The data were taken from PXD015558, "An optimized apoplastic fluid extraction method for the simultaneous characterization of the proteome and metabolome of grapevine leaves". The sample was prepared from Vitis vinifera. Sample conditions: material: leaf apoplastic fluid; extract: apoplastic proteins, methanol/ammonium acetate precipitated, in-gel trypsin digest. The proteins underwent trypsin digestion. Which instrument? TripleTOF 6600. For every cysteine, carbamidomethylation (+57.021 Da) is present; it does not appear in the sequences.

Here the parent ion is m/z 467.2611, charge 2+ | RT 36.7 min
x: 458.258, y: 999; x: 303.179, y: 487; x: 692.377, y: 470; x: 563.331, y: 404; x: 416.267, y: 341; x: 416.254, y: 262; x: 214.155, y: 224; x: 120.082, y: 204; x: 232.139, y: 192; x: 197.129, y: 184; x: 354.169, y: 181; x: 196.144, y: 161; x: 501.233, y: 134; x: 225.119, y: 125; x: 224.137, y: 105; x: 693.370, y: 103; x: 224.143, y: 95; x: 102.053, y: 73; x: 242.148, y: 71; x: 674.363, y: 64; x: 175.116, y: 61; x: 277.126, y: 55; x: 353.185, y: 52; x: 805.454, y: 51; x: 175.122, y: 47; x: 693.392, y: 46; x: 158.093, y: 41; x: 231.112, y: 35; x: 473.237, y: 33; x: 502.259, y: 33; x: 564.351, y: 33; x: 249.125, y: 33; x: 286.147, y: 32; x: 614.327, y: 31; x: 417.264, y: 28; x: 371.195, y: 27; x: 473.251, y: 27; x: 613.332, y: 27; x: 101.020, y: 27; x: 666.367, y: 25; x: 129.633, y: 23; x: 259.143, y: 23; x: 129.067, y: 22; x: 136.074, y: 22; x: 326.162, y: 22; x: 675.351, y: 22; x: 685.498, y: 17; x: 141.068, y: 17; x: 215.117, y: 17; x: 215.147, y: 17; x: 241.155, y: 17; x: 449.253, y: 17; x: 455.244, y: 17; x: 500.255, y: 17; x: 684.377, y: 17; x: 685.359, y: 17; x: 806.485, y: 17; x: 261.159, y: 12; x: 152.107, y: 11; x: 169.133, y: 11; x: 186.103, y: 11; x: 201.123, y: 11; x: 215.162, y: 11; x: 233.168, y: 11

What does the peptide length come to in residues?
Residue count: 8.

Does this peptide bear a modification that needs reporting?
No modifications to list.

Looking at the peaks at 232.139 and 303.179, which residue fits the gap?
A gap of 71.040 fits alanine (A), residue mass 71.037.

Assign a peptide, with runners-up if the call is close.
QLEFLAGR
Confidence: confident, 99%

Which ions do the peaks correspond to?
immonium E: 102.053
immonium F: 120.082
AG internal: 129.067
y1-NH3: 158.093
y1: 175.116
a2: 214.155
y2-NH3: 215.117
a2 13C: 215.162
b2-H2O: 224.137
b2-NH3: 225.119
y2: 232.139
FL-CO internal: 233.168
b2: 242.148
FL internal: 261.159
y3-NH3: 286.147
y3: 303.179
b3-H2O: 353.185
b3-NH3: 354.169
b3: 371.195
y4: 416.267
y4 13C: 417.264
p-H2O++: 458.258
b4-H2O: 500.255
b4-NH3: 501.233
y5: 563.331
b5-H2O: 613.332
b5-NH3: 614.327
y6-H2O: 674.363
y6-NH3: 675.351
b6-H2O: 684.377
b6-NH3: 685.359
y6: 692.377
y6 13C: 693.370
y6 13C: 693.392
y7: 805.454

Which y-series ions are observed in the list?
y1, y2, y3, y4, y5, y6 and y7.